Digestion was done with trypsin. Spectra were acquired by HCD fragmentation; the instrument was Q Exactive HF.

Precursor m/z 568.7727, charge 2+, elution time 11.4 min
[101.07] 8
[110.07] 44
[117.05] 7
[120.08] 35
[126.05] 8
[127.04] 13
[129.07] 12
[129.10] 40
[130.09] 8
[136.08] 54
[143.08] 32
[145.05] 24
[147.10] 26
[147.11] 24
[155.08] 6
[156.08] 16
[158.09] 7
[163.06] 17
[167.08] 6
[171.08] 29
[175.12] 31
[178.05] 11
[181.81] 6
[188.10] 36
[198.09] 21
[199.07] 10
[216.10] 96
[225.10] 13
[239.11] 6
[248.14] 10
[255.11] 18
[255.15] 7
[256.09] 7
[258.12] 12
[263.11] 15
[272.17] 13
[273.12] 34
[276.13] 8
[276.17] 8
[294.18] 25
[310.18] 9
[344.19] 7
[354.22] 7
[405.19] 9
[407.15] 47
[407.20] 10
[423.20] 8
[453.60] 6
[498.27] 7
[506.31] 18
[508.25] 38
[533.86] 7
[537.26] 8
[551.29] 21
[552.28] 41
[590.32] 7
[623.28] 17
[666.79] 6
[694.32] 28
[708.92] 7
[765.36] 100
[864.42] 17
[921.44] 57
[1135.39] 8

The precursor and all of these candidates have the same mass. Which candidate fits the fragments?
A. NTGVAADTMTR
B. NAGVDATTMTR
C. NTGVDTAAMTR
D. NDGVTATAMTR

Option A.

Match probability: 99%
Peak annotations: 143.08 = int AA, 158.09 = y1-NH3+, 175.12 = y1+, 188.10 = a2+, 198.09 = b2-H2O+, 199.07 = b2-NH3+, 216.10 = b2+, 255.11 = b3-H2O+, 256.09 = b3-NH3+, 273.12 = b3+, 276.17 = y2+, 508.25 = y4+, 623.28 = y5+, 694.32 = y6+, 765.36 = y7+, 864.42 = y8+, 921.44 = y9+